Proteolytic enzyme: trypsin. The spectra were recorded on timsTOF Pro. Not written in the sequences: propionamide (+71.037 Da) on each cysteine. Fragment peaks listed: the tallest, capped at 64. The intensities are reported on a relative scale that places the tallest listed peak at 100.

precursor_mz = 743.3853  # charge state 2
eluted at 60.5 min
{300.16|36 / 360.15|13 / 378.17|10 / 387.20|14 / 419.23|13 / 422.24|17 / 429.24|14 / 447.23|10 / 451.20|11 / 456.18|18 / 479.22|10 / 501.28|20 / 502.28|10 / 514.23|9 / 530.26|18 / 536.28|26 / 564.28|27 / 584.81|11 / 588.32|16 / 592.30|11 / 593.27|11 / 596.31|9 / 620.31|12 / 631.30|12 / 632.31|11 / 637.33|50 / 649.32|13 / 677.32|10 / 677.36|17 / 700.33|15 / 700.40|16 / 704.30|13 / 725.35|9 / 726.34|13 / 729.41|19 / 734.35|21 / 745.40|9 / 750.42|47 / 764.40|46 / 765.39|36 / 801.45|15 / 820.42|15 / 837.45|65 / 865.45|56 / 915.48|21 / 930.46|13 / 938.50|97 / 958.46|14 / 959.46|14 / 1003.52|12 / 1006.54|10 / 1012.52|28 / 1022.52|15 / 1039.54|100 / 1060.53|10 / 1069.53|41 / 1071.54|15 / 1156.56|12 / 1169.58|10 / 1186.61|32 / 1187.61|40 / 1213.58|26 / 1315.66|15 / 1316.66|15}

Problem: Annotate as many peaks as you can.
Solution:
b3+ 300.16
y7++ 419.23
y3+ 422.24
b4+ 447.23
int. EFTT 479.22
b5-H2O+ 530.26
y4+ 536.28
y10-H2O++ 584.81
y5-NH3+ 620.31
b6-H2O+ 631.30
y5+ 637.33
b6+ 649.32
y6+ 750.42
y7-NH3+ 820.42
y7+ 837.45
y8+ 938.50
y9-NH3+ 1022.52
y9+ 1039.54
y10-NH3+ 1169.58
y10+ 1186.61
y10+ isotope 1187.61
y11+ 1315.66
y11+ isotope 1316.66

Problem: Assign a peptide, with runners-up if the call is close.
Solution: VAEFTTSLTNFQK
Match probability: 0.99

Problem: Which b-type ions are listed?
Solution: b3, b4 and b6.

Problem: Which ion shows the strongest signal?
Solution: That's y9+ at m/z 1039.54, in other words the last 9 residues (TTSLTNFQK), charge 1+.